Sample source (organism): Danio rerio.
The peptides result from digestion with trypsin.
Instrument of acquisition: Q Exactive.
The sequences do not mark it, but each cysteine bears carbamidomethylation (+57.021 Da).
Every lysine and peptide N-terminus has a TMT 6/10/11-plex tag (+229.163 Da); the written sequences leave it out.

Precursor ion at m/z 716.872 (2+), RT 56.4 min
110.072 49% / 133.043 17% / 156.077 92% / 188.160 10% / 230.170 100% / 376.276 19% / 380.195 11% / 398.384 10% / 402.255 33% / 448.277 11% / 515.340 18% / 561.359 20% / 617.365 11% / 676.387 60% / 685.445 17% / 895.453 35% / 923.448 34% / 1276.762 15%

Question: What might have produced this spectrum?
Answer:
  AFIDSCLQLH (very strong)

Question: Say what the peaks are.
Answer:
H immonium: 110.072
C(cam) immonium: 133.043
y1: 156.077
intact tag: 230.170
y3-NH3: 380.195
b2: 448.277
b3: 561.359
b4: 676.387
a6: 895.453
b6: 923.448